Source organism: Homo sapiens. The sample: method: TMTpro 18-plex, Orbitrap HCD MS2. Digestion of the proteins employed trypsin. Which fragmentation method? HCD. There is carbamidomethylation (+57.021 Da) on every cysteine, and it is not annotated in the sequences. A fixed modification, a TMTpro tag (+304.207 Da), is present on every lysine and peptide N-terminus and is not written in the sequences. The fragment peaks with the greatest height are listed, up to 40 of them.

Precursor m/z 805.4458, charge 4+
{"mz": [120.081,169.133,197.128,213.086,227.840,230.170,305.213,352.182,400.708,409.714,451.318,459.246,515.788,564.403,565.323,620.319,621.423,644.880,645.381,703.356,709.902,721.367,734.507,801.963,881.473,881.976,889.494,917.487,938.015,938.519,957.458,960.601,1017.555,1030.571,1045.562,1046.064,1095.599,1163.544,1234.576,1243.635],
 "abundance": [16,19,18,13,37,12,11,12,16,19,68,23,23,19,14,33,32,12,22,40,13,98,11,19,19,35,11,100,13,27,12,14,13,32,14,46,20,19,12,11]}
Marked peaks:
169.13,internal PV-CO
197.13,internal PV
213.09,internal DP
305.21,whole tag
451.32,y(1)+
564.40,y(2)+
620.32,b(3)+
621.42,y(3)+
644.88,y(9)++
703.36,b(4)-H2O+
721.37,b(4)+
734.51,y(4)+
881.47,y(13)++
881.98,y(13)++ M+1
889.49,a(6)+
917.49,b(6)+
938.02,y(14)++
938.52,y(14)++ M+1
960.60,y(6)+
1030.57,b(7)+
1045.56,y(17)++
Potential peptides:
1. GEETPVIVGSALCALEGRDPELGLK, probability 0.99
Molecular formula: C128[13C]14H238N32[15N]4O45S | Theoretical neutral mass: 3217.7514 Da | Intensity explained: 64% | Bonds covered: 13 of 24 | Species: Homo sapiens | Measured neutral mass: 3217.754 Da